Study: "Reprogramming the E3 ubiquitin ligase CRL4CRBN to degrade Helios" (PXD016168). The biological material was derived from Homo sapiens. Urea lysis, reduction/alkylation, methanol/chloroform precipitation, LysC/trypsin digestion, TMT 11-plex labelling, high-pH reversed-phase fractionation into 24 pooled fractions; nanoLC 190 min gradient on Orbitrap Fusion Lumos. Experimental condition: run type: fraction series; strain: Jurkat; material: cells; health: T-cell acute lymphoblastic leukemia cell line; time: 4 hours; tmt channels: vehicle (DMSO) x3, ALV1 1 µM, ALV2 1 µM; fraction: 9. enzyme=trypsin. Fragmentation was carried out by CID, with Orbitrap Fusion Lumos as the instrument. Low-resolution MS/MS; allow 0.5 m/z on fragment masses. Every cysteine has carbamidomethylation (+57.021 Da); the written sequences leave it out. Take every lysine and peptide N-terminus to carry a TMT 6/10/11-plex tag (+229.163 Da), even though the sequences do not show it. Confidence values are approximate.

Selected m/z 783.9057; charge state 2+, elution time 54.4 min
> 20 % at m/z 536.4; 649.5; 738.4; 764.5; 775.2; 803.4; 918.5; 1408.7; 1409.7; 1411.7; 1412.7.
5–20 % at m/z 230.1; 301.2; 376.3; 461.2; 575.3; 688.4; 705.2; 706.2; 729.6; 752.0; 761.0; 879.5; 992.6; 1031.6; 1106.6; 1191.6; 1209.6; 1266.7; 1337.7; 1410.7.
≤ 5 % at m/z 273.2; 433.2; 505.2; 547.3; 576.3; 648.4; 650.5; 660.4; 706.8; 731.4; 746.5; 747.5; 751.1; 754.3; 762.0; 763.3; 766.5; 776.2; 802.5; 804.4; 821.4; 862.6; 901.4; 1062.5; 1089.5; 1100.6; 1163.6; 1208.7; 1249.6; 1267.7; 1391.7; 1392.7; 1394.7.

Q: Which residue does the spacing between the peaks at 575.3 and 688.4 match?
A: A difference of 113.1 is observed; it matches leucine or isoleucine (L/I), residue mass 113.1.

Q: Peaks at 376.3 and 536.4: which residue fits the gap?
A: Peak-to-peak difference 160.1; matches cysteine (C) with carbamidomethylation, residue mass 160.0.

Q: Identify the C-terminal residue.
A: K, lysine.

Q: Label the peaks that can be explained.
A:
376.3  y1+ +K
536.4  y2+ +C
649.5  y3+ +I
764.5  y4+ +D
879.5  y5+ +D
992.6  y6+ +L
1106.6  y7+ +N
1266.7  y8+ +C
301.2  b1+ +A
461.2  b2+ +C
575.3  b3+ +N
688.4  b4+ +L
803.4  b5+ +D
918.5  b6+ +D
1031.6  b7+ +I
1191.6  b8+ +C
747.5  y4-NH3+
1089.5  y7-NH3+
1249.6  y8-NH3+
901.4  b6-NH3+
273.2  a1+
433.2  a2+
547.3  a3+
660.4  a4+
775.2  precursor-H2O++
576.3  b3+ 13C
650.5  y3+ 13C
804.4  b5+ 13C
1267.7  y8+ 13C

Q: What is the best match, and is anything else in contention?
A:
* ACNLDDICK | secure

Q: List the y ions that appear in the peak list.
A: y1, y2, y3, y4, y5, y6, y7 and y8.